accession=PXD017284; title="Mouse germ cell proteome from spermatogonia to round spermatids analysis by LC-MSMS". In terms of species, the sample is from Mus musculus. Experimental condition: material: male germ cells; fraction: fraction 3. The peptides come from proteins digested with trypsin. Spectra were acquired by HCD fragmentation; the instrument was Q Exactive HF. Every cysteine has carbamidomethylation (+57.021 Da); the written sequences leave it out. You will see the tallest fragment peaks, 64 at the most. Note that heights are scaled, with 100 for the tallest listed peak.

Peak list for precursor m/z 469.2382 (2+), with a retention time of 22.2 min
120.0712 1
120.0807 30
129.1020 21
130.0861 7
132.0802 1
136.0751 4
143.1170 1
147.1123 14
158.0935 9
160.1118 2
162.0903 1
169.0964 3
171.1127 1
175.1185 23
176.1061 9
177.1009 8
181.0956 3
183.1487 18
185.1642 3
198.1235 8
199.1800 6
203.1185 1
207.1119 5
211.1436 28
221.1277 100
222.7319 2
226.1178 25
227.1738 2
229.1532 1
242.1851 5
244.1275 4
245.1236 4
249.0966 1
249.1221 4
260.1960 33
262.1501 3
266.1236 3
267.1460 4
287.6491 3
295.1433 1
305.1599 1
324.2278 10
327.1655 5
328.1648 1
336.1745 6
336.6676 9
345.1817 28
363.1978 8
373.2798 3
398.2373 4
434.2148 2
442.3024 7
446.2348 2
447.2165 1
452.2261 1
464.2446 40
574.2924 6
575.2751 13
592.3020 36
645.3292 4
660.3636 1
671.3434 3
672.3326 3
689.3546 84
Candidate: TFPQTTSR (confidence 0.99)
Molecular formula: C40H64N12O14; Mass error: -5.0 ppm; Protein: Gene model 773, (NCBI) (Gm773, Q3TML4); Organism: Mus musculus
Assignments: 221.1277 [a2], 689.3546 [y6], 464.2446 [y4], 592.3020 [y5], 120.0807 [imm. F], 345.1817 [y6^2], 226.1178 [int. PQ], 175.1185 [y1], 575.2751 [b5], 336.6676 [y6-17^2], 158.0935 [y1-17], 198.1235 [int. PQ-28], 363.1978 [y3], 336.1745 [y6-18^2], 574.2924 [y5-18], 327.1655 [int. PQT], 249.1221 [b2], 245.1236 [y2-17], 672.3326 [y6-17], 262.1501 [y2], 671.3434 [y6-18], 287.6491 [y5-18^2], 446.2348 [y4-18], 328.1648 [b3-18], 447.2165 [y4-17]